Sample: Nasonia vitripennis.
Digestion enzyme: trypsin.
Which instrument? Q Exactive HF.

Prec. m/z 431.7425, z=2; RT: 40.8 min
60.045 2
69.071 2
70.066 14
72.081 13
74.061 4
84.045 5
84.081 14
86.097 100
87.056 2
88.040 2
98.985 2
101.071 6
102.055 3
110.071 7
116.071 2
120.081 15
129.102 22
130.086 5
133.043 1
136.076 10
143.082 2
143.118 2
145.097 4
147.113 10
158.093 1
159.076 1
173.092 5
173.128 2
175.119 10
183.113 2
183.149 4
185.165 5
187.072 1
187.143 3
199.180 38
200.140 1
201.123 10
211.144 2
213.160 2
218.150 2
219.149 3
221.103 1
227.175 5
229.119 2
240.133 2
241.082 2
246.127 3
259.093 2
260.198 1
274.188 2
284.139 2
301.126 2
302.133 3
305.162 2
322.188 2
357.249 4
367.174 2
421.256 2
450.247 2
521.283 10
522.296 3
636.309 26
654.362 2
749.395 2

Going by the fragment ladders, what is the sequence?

For the precursor at m/z 431.7425 in charge state 2+, the neutral mass is 861.470 Da.

y ladder from the C-terminus, baseline water + proton = 19.018:
y1 175.119: +156.101 = R
y2 322.188: +147.069 = F
y3 450.247: +128.059 = Q
y4 521.283: +71.036 = A
y5 636.309: +115.026 = D
y6 749.395: +113.086 = L/I
From the last y ion to the intact peptide (MH+): 113.08 = L/I

The spectrum matches LIDAQFR, whose calculated mass is 861.471 Da. These steps cannot tell L from I.

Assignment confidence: 99%
Marked peaks: y1 at 175.119 | y2 at 322.188 | y3 at 450.247 | y4 at 521.283 | y5 at 636.309 | y6 at 749.395 | b2 at 227.175 | y1-NH3 at 158.093 | y2-NH3 at 305.162 | a2 at 199.180 | internal DA-CO at 159.076 | internal DA at 187.072 | internal ID-CO at 201.123 | internal ID at 229.119 | imm(Q-NH3) at 84.045 | imm(L/I) at 86.097 | imm(D) at 88.040 | imm(Q) at 101.071 | imm(F) at 120.081